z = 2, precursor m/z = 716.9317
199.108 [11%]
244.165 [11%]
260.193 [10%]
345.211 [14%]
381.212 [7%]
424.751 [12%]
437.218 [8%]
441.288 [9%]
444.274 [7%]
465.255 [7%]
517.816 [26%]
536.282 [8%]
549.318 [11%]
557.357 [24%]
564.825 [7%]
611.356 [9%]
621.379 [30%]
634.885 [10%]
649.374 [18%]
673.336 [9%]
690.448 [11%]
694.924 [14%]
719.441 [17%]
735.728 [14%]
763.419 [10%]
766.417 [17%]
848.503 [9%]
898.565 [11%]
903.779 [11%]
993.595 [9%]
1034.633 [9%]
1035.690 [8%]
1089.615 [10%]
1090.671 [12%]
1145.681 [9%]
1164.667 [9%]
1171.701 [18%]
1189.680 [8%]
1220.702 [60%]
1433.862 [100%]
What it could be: {"LVGEHLNIIVTPK": "very high"}
Mods: none; Theoretical neutral mass: 1431.8449 Da; Precursor error: +2.7 ppm; Bond coverage: 9 of 12; Species: Homo sapiens; Precursor neutral mass: 1431.849 Da; Order not fixed by the main ion series: L1-V2, G3-E4, P12-K13
Peak assignments: 244.165 y(2), 345.211 y(3), 444.274 y(4), 557.357 y(5), 1034.633 y(9), 517.816 y(9)^2, 1220.702 y(11), 536.282 b(5), 649.374 b(6), 763.419 b(7), 1189.680 b(11), 1145.681 y(10)-18, 381.212 b(4)-18, 1171.701 b(11)-18

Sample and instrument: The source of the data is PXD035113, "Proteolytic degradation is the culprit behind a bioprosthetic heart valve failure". The sample was obtained from Homo sapiens. The proteins had been digested by trypsin. MS instrument: maXis.